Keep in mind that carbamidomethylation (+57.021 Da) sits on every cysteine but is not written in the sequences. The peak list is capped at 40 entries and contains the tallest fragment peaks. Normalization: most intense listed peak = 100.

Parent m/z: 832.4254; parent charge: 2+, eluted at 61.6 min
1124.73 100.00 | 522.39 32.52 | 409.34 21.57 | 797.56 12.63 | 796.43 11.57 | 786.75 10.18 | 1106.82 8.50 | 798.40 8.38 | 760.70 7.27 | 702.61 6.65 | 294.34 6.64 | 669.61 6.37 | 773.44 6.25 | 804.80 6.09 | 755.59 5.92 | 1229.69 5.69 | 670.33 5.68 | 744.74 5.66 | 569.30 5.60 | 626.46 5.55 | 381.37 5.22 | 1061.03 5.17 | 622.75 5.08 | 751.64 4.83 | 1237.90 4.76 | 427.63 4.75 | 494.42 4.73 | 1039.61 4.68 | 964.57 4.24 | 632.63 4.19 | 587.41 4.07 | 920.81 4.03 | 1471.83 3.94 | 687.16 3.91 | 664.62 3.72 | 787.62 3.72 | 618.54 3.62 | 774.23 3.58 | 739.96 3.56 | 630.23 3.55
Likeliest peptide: [Formyl]-SPLTIPTTSLTEM[Oxidation]TK
Certainty: very low
Other possibilities: S[Formyl]PLTIPTTSLTEM[Oxidation]TK, very low; SPLT[Formyl]IPTTSLTEM[Oxidation]TK, very low
Precursor neutral mass: 1662.836 Da
Explained peaks under the best match:
* 409.34 = b4-18
* 522.39 = b5-18
* 1039.61 = b10
* 1124.73 = y10

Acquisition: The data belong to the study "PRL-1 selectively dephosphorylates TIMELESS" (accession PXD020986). Sample organism: Drosophila melanogaster. The proteins had been digested by trypsin. Spectra were acquired by CID fragmentation; the instrument was LTQ Orbitrap Elite. Fragment m/z values are accurate only to about 0.5.